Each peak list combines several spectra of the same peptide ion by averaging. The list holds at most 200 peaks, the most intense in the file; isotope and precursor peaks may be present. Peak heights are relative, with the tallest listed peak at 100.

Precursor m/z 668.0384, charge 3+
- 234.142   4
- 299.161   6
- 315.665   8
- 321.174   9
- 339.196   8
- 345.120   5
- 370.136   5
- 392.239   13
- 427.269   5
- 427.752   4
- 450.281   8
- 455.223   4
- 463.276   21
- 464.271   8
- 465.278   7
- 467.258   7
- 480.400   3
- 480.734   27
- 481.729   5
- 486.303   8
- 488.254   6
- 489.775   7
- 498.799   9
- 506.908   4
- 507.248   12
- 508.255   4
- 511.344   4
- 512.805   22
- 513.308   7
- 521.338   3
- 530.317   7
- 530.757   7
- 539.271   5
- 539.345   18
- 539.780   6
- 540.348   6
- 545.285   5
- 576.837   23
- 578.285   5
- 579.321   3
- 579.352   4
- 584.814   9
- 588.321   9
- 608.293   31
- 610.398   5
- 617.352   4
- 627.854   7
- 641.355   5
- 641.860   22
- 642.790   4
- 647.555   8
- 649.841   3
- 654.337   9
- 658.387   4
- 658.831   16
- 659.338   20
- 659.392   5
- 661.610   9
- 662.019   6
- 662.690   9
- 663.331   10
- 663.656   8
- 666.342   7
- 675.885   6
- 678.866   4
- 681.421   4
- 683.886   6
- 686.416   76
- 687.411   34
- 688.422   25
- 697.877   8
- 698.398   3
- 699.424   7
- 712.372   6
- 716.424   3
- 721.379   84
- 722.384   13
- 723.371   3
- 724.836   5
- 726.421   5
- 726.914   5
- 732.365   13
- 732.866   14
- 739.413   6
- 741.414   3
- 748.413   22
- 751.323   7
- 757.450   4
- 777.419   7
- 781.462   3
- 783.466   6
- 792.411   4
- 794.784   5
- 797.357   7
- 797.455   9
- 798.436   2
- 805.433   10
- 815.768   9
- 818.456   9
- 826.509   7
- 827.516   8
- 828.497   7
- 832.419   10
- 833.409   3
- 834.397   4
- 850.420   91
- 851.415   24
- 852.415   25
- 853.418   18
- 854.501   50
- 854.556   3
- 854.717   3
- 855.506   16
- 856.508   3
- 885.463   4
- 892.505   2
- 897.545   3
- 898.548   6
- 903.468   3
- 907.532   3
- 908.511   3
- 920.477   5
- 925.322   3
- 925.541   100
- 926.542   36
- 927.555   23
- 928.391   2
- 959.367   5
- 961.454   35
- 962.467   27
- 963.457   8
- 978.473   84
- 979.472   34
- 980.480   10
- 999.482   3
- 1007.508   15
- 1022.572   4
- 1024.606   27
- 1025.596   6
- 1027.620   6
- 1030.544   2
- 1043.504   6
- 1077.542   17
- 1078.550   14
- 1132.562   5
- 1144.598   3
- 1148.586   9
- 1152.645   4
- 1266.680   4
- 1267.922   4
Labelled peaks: 234.142 y2, 321.174 y3, 507.248 y4, 608.293 y5, 721.379 y6, 850.420 y7, 978.473 y8, 1077.542 y9, 539.271 y9 2+, 1148.586 y10, 658.831 y12 2+, 732.365 y13 2+, 539.345 b5, 686.416 b6, 783.466 b7, 392.239 b7 2+, 854.501 b8, 427.752 b8 2+, 925.541 b9, 463.276 b9 2+, 1024.606 b10, 512.805 b10 2+, 1152.645 b11, 576.837 b11 2+, 641.355 b12 2+, 748.413 b14 2+, 832.419 y7-H2O, 833.409 y7-NH3, 961.454 y8-NH3, 480.734 y8-H2O 2+, 530.757 y9-NH3 2+, 649.841 y12-H2O 2+, 723.371 y13-H2O 2+, 521.338 b5-H2O, 907.532 b9-H2O, 908.511 b9-NH3, 739.413 b14-H2O 2+, 826.509 a8, 897.545 a9, 662.019 parent-H2O 3+, 339.196 int(PAAV), 467.258 int(PAAVQ), 508.255 y4 isotope, 513.308 b10 2+ isotope, 539.780 y9 2+ isotope, 540.348 b5 isotope, 659.338 y12 2+ isotope, 687.411 b6 isotope, 688.422 b6 2nd isotope, 722.384 y6 isotope, 732.866 y13 2+ isotope, 851.415 y7 isotope, 852.415 y7 2nd isotope, 853.418 y7 3rd isotope, 855.506 b8 isotope, 856.508 b8 2nd isotope, 926.542 b9 isotope, 927.555 b9 2nd isotope, 962.467 y8-NH3 isotope, 963.457 y8-NH3 2nd isotope, 979.472 y8 isotope, 980.480 y8 2nd isotope, 1025.596 b10 isotope, 1078.550 y9 isotope
Matches:
  KPTVIFPAAVQELTWSSK | almost certain, 99%
PTMs: none
Explained intensity: 72%
Bonds covered: 12 of 17
Order not shown by the fragments: K1-I5, S17-K18

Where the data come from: The sample material stems from Zea mays. MS/MS fragmentation: CID.